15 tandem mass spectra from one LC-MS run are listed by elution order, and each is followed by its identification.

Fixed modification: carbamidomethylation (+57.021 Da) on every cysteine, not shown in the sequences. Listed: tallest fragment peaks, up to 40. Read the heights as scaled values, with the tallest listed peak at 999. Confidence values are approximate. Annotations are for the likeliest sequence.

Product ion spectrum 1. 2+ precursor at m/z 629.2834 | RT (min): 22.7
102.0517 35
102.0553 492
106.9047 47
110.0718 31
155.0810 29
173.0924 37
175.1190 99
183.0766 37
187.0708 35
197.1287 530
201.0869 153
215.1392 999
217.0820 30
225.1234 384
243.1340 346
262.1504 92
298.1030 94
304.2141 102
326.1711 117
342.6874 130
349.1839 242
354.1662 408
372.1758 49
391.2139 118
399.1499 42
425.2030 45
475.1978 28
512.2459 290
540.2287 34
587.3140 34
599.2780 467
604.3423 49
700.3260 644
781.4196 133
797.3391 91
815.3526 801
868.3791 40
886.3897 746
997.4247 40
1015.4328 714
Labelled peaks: 215.1392 -> a2; 815.3526 -> y7; 886.3897 -> y8; 1015.4328 -> y9; 700.3260 -> y6; 102.0553 -> a1; 599.2780 -> y5; 354.1662 -> b3-H2O; 225.1234 -> b2-H2O; 243.1340 -> b2; 512.2459 -> y4; 349.1839 -> y3; 201.0869 -> EA internal; 175.1190 -> y1; 262.1504 -> y2; 797.3391 -> y7-H2O; 372.1758 -> b3; 425.2030 -> b4-H2O; 997.4247 -> y9-H2O; 868.3791 -> y8-H2O; 183.0766 -> EA-H2O internal; 173.0924 -> EA-CO internal; 187.0708 -> AD internal; 540.2287 -> b5-H2O; 217.0820 -> DT internal
Proposed sequence: ELEADTSYSSR
Est. probability: 99%
Close rivals: none found

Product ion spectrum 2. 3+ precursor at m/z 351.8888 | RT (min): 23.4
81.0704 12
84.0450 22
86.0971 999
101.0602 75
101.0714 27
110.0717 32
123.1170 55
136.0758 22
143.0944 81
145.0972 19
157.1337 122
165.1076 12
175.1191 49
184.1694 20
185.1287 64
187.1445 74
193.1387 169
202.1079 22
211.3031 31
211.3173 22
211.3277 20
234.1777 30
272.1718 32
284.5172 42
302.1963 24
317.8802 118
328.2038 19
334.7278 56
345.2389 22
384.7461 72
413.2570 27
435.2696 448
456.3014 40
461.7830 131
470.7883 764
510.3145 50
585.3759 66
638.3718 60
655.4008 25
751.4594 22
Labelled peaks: 86.0971 -> imm(L/I); 470.7883 -> y8++; 435.2696 -> y7++; 461.7830 -> y8-H2O++; 157.1337 -> a2; 384.7461 -> y6++; 185.1287 -> b2; 638.3718 -> y5-NH3; 510.3145 -> y4-NH3; 175.1191 -> y1; 272.1718 -> y2; 101.0714 -> imm(Q); 655.4008 -> y5; 751.4594 -> y6-NH3; 84.0450 -> imm(Q-NH3); 328.2038 -> y5++
Proposed sequence: IATLQVRPR
Est. probability: 99%
Close rivals: none found

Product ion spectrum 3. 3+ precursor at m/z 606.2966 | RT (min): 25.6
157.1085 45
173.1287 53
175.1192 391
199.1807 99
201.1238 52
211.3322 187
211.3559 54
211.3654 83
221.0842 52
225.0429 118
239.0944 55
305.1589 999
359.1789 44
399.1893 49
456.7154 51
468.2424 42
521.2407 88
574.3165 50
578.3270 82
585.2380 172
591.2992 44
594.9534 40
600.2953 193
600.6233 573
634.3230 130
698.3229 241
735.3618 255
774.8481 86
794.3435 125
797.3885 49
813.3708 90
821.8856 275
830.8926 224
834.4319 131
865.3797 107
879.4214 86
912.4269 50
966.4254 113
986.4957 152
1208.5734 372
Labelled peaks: 305.1589 -> y4++; 600.6233 -> prec-NH3+++; 175.1192 -> y1; 1208.5734 -> b11; 821.8856 -> b14++; 735.3618 -> b6; 830.8926 -> y14++; 600.2953 -> prec-H2O+++; 834.4319 -> b7; 794.3435 -> y6-NH3; 966.4254 -> y8-NH3; 865.3797 -> y7-NH3; 813.3708 -> b14-NH3++; 173.1287 -> VT-CO internal; 201.1238 -> VT internal; 157.1085 -> y1-H2O; 591.2992 -> y4-H2O; 359.1789 -> b6-H2O++; 468.2424 -> b8++
Proposed sequence: RIFCSAVTASDYRDR
Est. probability: 90%
Close rivals: none found

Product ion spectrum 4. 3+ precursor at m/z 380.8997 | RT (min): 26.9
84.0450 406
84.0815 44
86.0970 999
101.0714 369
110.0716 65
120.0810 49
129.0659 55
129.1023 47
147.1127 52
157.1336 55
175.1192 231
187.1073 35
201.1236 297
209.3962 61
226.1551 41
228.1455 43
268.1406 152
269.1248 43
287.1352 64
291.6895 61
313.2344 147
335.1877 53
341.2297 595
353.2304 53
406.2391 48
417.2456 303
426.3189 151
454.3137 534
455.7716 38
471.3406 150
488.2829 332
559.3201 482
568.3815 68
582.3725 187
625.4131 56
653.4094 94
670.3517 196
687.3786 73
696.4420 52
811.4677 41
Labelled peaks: 86.0970 -> imm(L/I); 341.2297 -> b3; 454.3137 -> b4; 559.3201 -> y5; 84.0450 -> imm(E-H2O); 101.0714 -> imm(Q); 488.2829 -> y4; 417.2456 -> y3; 175.1192 -> y1; 670.3517 -> y6-NH3; 582.3725 -> b5; 426.3189 -> a4; 313.2344 -> a3; 653.4094 -> b6; 687.3786 -> y6; 287.1352 -> y2-NH3; 291.6895 -> b5++; 625.4131 -> a6; 335.1877 -> y6-H2O++; 228.1455 -> b2
Proposed sequence: RAIIQAAIER
Est. probability: 99%
Close rivals: none found

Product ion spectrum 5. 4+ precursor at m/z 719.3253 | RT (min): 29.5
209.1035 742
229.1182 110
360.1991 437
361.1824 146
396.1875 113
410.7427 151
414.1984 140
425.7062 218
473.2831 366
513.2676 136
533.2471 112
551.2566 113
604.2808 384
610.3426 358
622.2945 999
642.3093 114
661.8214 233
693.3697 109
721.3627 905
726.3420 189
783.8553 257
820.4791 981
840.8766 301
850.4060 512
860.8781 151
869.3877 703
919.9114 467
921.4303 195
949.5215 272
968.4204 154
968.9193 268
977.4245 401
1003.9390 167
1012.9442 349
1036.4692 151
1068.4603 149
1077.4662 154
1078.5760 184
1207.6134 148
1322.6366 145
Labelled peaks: 622.2945 -> b7; 820.4791 -> y7; 721.3627 -> b8; 209.1035 -> b2; 869.3877 -> y15++; 850.4060 -> b9; 919.9114 -> y16++; 360.1991 -> y3; 977.4245 -> y17++; 604.2808 -> b7-H2O; 473.2831 -> y4; 610.3426 -> y5; 1012.9442 -> y18++; 840.8766 -> y14++; 949.5215 -> y8; 968.9193 -> y17-NH3++; 783.8553 -> y13++; 661.8214 -> y11++; 425.7062 -> b9++; 726.3420 -> y12++; 1003.9390 -> y18-H2O++; 1077.4662 -> y19++; 968.4204 -> y17-H2O++; 860.8781 -> y15-NH3++; 1036.4692 -> b11; 410.7427 -> y7++; 1068.4603 -> y19-H2O++; 1207.6134 -> y10; 361.1824 -> b8++; 1322.6366 -> y11; 414.1984 -> PASSA internal; 513.2676 -> PASSAV internal; 551.2566 -> b6; 533.2471 -> b6-H2O; 229.1182 -> VE internal; 693.3697 -> a8
Proposed sequence: AHPASSAVEADTGNDEDEEEPLHLGQR
Est. probability: 99%
Close rivals: none found

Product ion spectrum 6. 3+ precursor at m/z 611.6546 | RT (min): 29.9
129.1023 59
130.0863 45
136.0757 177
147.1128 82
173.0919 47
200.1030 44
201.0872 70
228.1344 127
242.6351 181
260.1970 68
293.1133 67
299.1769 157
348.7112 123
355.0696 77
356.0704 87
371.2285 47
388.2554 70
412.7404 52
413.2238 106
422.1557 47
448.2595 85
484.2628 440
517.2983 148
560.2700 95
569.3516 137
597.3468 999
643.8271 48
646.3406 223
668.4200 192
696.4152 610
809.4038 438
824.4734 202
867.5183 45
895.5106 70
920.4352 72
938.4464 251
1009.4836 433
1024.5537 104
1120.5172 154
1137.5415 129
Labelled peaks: 597.3468 -> b5; 696.4152 -> b6; 484.2628 -> b4; 809.4038 -> y6; 1009.4836 -> y8; 938.4464 -> y7; 646.3406 -> y5; 824.4734 -> b7; 668.4200 -> a6; 242.6351 -> b4++; 136.0757 -> imm(Y); 299.1769 -> b5++; 1120.5172 -> y9-NH3; 517.2983 -> y4; 569.3516 -> a5; 1137.5415 -> y9; 228.1344 -> VQ internal; 348.7112 -> b6++; 413.2238 -> b3; 1024.5537 -> b9; 560.2700 -> y9-H2O++; 448.2595 -> b8++; 147.1128 -> y1; 920.4352 -> y7-H2O; 388.2554 -> y3; 895.5106 -> b8; 201.0872 -> AE internal; 260.1970 -> y2; 293.1133 -> EY internal; 129.1023 -> y1-H2O; 412.7404 -> b7++; 371.2285 -> y3-NH3; 173.0919 -> AE-CO internal; 422.1557 -> EYE internal; 130.0863 -> y1-NH3; 867.5183 -> a8; 200.1030 -> QA internal
Proposed sequence: RQQALVQAEYEEQLK
Est. probability: 99%
Close rivals: none found

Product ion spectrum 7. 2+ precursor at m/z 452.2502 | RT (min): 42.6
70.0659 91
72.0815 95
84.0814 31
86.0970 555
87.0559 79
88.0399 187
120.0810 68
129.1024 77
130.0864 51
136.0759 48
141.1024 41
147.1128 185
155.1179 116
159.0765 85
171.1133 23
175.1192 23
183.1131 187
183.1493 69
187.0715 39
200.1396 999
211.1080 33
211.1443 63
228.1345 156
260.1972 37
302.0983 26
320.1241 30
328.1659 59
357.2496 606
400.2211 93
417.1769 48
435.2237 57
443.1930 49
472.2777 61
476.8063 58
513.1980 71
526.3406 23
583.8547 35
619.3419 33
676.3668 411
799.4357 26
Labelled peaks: 200.1396 -> a2; 357.2496 -> y3; 86.0970 -> imm(L/I); 676.3668 -> y6; 88.0399 -> imm(D); 147.1128 -> y1; 228.1345 -> b2; 70.0659 -> imm(P); 87.0559 -> a1; 129.1024 -> y1-H2O; 183.1493 -> PL-CO internal; 120.0810 -> imm(F); 211.1443 -> PL internal; 472.2777 -> y4; 130.0864 -> y1-NH3; 417.1769 -> GFDP internal; 260.1972 -> y2; 211.1080 -> b2-NH3; 619.3419 -> y5; 84.0814 -> imm(K-NH3); 320.1241 -> GFD internal; 171.1133 -> LG internal
Proposed sequence: NLGFDPLK
Est. probability: 99%
Close rivals: none found

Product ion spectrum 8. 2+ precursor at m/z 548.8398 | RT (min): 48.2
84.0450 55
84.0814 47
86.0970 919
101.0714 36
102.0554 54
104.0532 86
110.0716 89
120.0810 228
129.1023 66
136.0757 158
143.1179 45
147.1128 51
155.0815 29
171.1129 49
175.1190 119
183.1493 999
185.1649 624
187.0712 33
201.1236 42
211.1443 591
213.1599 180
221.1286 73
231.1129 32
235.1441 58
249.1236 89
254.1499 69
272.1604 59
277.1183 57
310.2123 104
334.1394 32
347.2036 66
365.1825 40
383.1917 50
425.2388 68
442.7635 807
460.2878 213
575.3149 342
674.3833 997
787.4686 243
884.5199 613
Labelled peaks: 183.1493 -> IP-CO internal; 674.3833 -> y6; 86.0970 -> imm(L/I); 442.7635 -> y8++; 185.1649 -> a2; 884.5199 -> y8; 211.1443 -> IP internal; 575.3149 -> y5; 787.4686 -> y7; 460.2878 -> y4; 213.1599 -> b2; 175.1190 -> y1; 310.2123 -> b3; 425.2388 -> PIVD internal; 347.2036 -> y3
Proposed sequence: VIPIVDITAR
Est. probability: 99%
Close rivals: none found

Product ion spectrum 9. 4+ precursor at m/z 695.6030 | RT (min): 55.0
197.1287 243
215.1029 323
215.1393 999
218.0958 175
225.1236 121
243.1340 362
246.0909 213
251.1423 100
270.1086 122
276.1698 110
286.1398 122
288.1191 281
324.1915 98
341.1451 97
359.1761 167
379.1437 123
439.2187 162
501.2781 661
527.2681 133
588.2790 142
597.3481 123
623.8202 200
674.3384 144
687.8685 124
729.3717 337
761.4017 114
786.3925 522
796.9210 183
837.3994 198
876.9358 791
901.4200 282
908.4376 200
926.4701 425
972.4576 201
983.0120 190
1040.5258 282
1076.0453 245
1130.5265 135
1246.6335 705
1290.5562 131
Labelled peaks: 215.1393 -> a2; 876.9358 -> y14++; 1246.6335 -> y10; 926.4701 -> y15++; 243.1340 -> b2; 215.1029 -> VD internal; 1040.5258 -> y17++; 288.1191 -> DAT internal; 1076.0453 -> y18++; 623.8202 -> y10++; 908.4376 -> y7; 837.3994 -> y6; 983.0120 -> y16++; 796.9210 -> y13++; 439.2187 -> b4-H2O; 674.3384 -> y5; 527.2681 -> y4; 687.8685 -> y11++; 379.1437 -> CAF internal; 286.1398 -> VDA internal; 270.1086 -> DAT-H2O internal; 225.1236 -> b2-H2O; 761.4017 -> y12++; 276.1698 -> FK internal; 324.1915 -> b3-H2O
Proposed sequence: EIVDATADLVCAFKPQIAYFHSQR
Est. probability: 99%
Close rivals: none found
Apparently also in the isolation window: NMITGAAQMDGAILVCSAADGPMPQTR [z=4] - 246.0909 -> b2; 359.1761 -> b3; 501.2781 -> y4; 588.2790 -> b6; 729.3717 -> y6; 786.3925 -> y7; 901.4200 -> y8; 972.4576 -> y9; 1130.5265 -> y11; 1290.5562 -> y12

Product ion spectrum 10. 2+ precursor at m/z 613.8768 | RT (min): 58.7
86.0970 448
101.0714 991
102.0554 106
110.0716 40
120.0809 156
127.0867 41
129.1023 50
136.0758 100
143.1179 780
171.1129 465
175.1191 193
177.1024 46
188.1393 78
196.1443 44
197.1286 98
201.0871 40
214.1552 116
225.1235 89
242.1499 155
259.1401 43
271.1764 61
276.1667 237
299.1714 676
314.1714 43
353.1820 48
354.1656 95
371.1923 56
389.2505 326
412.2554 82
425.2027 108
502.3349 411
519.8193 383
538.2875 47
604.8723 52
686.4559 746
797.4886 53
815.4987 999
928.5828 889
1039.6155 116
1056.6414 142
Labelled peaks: 815.4987 -> y7; 101.0714 -> imm(Q); 928.5828 -> y8; 143.1179 -> a2; 686.4559 -> y6; 299.1714 -> b3; 171.1129 -> b2; 86.0970 -> imm(L/I); 502.3349 -> y4; 519.8193 -> y9-H2O++; 389.2505 -> y3; 276.1667 -> y2; 175.1191 -> y1; 242.1499 -> LQ internal; 1056.6414 -> y9; 214.1552 -> LQ-CO internal; 1039.6155 -> y9-NH3; 102.0554 -> imm(E); 412.2554 -> b4; 271.1764 -> a3; 371.1923 -> QLE internal; 797.4886 -> y7-H2O; 604.8723 -> prec-H2O++; 353.1820 -> QLE-H2O internal; 314.1714 -> LEA internal; 259.1401 -> y2-NH3; 201.0871 -> EA internal
Proposed sequence: GLQLEALLLTR
Est. probability: 99%
Close rivals: none found

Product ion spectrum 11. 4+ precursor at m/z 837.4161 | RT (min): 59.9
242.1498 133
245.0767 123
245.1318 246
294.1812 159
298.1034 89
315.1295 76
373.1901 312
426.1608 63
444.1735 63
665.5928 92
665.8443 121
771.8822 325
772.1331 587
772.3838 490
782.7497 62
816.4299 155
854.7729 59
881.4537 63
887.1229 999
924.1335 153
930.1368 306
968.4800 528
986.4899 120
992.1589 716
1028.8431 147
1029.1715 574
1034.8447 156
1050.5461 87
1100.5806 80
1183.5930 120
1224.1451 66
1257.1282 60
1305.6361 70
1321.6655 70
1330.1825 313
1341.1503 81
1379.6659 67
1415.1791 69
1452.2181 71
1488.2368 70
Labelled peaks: 887.1229 -> y23+++; 992.1589 -> y26+++; 968.4800 -> y25+++; 1330.1825 -> y23++; 373.1901 -> b3; 930.1368 -> y24+++; 245.1318 -> b2; 294.1812 -> y2; 1034.8447 -> y27+++; 816.4299 -> y21+++; 242.1498 -> LQ internal; 245.0767 -> DE internal; 1050.5461 -> y18++; 315.1295 -> QAD internal; 1452.2181 -> y25++; 1321.6655 -> y23-NH3++; 1224.1451 -> y21++; 444.1735 -> QADE internal; 782.7497 -> y20+++; 854.7729 -> y22+++
Proposed sequence: MLQADEPDTFVLATNRTETVRDFVTMAFK
Est. probability: 90%
Close rivals: none found

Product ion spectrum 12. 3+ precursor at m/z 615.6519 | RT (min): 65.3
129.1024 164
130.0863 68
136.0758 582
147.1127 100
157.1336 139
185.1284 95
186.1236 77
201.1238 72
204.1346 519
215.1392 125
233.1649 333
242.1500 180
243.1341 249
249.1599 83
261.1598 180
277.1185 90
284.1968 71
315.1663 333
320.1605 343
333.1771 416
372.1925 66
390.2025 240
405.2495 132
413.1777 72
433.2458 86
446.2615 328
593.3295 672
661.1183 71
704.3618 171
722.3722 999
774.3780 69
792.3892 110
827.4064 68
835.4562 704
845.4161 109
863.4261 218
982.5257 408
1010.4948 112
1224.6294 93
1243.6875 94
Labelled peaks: 722.3722 -> y6; 835.4562 -> y7; 593.3295 -> y5; 136.0758 -> imm(Y); 204.1346 -> y2; 333.1771 -> y3; 982.5257 -> y8; 320.1605 -> b3; 315.1663 -> y3-H2O; 233.1649 -> FL-CO internal; 446.2615 -> y4; 243.1341 -> LE internal; 390.2025 -> FLE internal; 863.4261 -> b10; 261.1598 -> FL internal; 704.3618 -> y6-H2O; 129.1024 -> a2; 405.2495 -> a4; 215.1392 -> LE-CO internal; 1010.4948 -> b11; 792.3892 -> b9; 845.4161 -> b10-H2O; 147.1127 -> y1; 1224.6294 -> y12; 277.1185 -> EF internal; 433.2458 -> b4; 186.1236 -> y2-H2O; 201.1238 -> IS internal; 774.3780 -> b9-H2O; 130.0863 -> y1-NH3; 372.1925 -> FLE-H2O internal
Proposed sequence: VGYISTGGGAFLEFLEGK
Est. probability: 99%
Close rivals: none found

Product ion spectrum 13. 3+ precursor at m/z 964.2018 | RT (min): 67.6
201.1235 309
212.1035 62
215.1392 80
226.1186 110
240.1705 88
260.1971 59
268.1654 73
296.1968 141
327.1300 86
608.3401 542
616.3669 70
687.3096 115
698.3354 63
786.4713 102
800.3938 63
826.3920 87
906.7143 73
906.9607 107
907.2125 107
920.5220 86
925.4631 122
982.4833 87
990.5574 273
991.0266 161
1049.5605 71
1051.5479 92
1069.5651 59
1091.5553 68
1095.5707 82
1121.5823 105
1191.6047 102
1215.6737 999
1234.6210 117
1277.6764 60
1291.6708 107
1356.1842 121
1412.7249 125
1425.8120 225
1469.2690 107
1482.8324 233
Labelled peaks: 1215.6737 -> y11; 608.3401 -> y11++; 201.1235 -> TV internal; 990.5574 -> y9; 1482.8324 -> y14; 1425.8120 -> y13; 296.1968 -> b3-H2O; 226.1186 -> PQ internal; 1121.5823 -> b12-H2O; 786.4713 -> y7; 215.1392 -> b2; 268.1654 -> VPA internal; 616.3669 -> y5; 1277.6764 -> b14-H2O; 260.1971 -> y2
Proposed sequence: ITVPADATIEGAVGIGPIPQGFGIQVELK
Est. probability: 90%
Close rivals: none found

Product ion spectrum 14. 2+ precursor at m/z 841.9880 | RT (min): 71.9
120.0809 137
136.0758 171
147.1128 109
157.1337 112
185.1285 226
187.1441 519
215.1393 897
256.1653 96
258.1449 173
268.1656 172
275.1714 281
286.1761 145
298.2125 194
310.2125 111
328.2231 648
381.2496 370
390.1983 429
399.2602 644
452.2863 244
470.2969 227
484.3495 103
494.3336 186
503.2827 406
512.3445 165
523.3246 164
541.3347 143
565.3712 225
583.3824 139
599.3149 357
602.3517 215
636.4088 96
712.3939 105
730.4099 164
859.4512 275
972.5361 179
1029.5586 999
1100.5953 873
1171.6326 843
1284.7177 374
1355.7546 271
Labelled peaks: 1029.5586 -> y9; 215.1393 -> b2; 1100.5953 -> y10; 1171.6326 -> y11; 328.2231 -> b3; 399.2602 -> b4; 187.1441 -> a2; 390.1983 -> y3; 503.2827 -> y4; 1284.7177 -> y12; 381.2496 -> b4-H2O; 275.1714 -> y2; 859.4512 -> y7; 1355.7546 -> y13; 185.1285 -> LA internal; 565.3712 -> b6-H2O; 602.3517 -> y5; 298.2125 -> LLA internal; 494.3336 -> b5-H2O; 972.5361 -> y8; 258.1449 -> y2-NH3; 512.3445 -> b5; 730.4099 -> y6; 583.3824 -> b6; 157.1337 -> LA-CO internal; 310.2125 -> b3-H2O; 147.1128 -> y1; 712.3939 -> y6-H2O; 484.3495 -> a5; 256.1653 -> ALA internal; 636.4088 -> b7-H2O
Proposed sequence: TLLALAAGLEQVLDQK
Est. probability: 99%
Close rivals: none found

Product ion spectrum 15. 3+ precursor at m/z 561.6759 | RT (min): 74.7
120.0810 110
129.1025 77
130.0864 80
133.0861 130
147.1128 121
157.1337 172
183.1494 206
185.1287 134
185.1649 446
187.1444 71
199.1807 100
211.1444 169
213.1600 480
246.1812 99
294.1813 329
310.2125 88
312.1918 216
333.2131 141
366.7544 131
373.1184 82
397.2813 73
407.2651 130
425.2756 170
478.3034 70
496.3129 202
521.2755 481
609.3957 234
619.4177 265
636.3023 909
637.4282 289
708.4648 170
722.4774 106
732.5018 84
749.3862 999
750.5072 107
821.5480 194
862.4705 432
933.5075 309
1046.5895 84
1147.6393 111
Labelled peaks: 749.3862 -> y7; 636.3023 -> y6; 521.2755 -> y5; 213.1600 -> b2; 185.1649 -> a2; 862.4705 -> y8; 294.1813 -> PLT-H2O internal; 933.5075 -> y9; 637.4282 -> b6; 619.4177 -> b6-H2O; 609.3957 -> PLTLAI internal; 312.1918 -> PLT internal; 183.1494 -> LP-CO internal; 496.3129 -> PLTLA internal; 821.5480 -> b8; 157.1337 -> LA-CO internal; 425.2756 -> LPLT internal; 211.1444 -> LP internal; 333.2131 -> y3; 185.1287 -> LA internal; 147.1128 -> y1; 1147.6393 -> y11; 750.5072 -> b7; 246.1812 -> y2; 310.2125 -> VLP internal; 732.5018 -> b7-H2O; 1046.5895 -> y10; 130.0864 -> y1-NH3; 129.1025 -> y1-H2O
Proposed sequence: IVLPLTLAILDGMSVK
Est. probability: 99%
Close rivals: none found

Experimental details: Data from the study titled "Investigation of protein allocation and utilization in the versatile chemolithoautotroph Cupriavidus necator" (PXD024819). The origin of the sample is Cupriavidus necator H16. Recorded for this sample: strain: H16 (DSM 428); genome: GCA_000009285.2; material: whole cells; setting: chemostat steady state; medium: minimal medium, ammonium limitation (fructose carbon source); dilution rate: 0.20 per hour. Digestion enzyme: trypsin. Mass spectrometer Q Exactive HF, fragmentation HCD.